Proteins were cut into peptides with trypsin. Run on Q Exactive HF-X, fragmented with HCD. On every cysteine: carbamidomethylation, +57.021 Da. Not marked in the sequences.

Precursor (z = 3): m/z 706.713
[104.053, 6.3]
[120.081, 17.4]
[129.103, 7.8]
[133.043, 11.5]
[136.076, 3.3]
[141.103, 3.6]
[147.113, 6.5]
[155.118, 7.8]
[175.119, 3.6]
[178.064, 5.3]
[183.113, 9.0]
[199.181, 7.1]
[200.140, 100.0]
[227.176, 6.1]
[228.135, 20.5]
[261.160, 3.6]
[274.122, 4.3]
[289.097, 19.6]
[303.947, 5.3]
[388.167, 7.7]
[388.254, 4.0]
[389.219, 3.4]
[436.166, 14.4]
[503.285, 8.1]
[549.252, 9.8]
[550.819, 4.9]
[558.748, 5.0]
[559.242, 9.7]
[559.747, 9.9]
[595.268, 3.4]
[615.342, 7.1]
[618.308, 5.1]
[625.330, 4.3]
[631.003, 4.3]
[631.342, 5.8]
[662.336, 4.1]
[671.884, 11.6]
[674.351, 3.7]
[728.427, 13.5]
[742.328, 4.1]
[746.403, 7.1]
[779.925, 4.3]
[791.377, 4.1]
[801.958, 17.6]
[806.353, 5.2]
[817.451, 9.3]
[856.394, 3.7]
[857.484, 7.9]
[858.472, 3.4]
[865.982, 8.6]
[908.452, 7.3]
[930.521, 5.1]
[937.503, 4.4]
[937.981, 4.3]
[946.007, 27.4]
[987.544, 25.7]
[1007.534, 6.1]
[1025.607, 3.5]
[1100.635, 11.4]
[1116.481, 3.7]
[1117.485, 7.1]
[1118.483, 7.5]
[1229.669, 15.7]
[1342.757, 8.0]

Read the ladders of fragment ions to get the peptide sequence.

The precursor has m/z 706.713 and charge 3+, which gives a neutral mass of 2117.117 Da.

y-ion ladder, read starting at the C-terminus, from H2O plus a proton (19.018):
y1 147.113: +128.095 = K
y3 388.254: +241.141 = a gap consistent with L/I + Q
y4 503.285: +115.031 = D
y5 618.308: +115.023 = D
y6 746.403: +128.095 = K
y7 817.451: +71.048 = A
y8 930.521: +113.070 = L/I
y9 987.544: +57.023 = G
y10 1100.635: +113.091 = L/I
y11 1229.669: +129.034 = E
y12 1342.757: +113.088 = L/I
The whole peptide (MH+) lies 775.37 above the last y ion, matching a stretch that the mass alone does not identify

The b-ion series, read from the N-terminus, with a start of 1.007 (one proton):
b2 228.135: +227.128 = a gap consistent with A + R, or L/I + N, or Q + V
b3 388.167: +160.032 = C(+57.02)

Given the precursor mass, the b ion at 388.167 and the y ion at 1342.757 break bonds that are 388.21 apart: a stretch that the mass alone does not identify

Sequence with mass gaps: [227.128 Da]C[388.21 Da]LELGLAKDD[241.141 Da]K. Leu and Ile weigh the same, so both are written L.

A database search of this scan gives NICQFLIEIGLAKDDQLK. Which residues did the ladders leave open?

227.128 Da is NI, whose residues add up to 227.127.
388.21 Da is QFL, whose residues add up to 388.211.
241.141 Da is QL, whose residues add up to 241.143.
The whole peptide comes to 2117.119 Da, against 2117.117 measured.

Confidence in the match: confident, 99%
Fragment matches: {"a2": 200.14, "y16++": 946.01, "y9": 987.54, "b2": 228.14, "int CQ": 289.10, "y14++": 801.96, "imm(F)": 120.08, "y11": 1229.67, "int CQF": 436.17, "y13++": 728.43, "y12++": 671.88, "imm(C(cam))": 133.04, "y10": 1100.64, "int ICQF": 549.25, "y7": 817.45, "y15++": 865.98, "y4": 503.29, "y12": 1342.76, "y15-NH3++": 857.48, "y1-H2O": 129.10, "b3": 388.17, "y11++": 615.34, "y6": 746.40, "int LI-CO": 199.18, "y1": 147.11, "int LI": 227.18, "y16+++ M+1": 631.34, "y8": 930.52, "y5": 618.31, "y10++": 550.82, "y16-NH3++": 937.50, "y16+++": 631.00, "int IC": 274.12, "y3": 388.25, "int FL": 261.16, "int QFL": 389.22}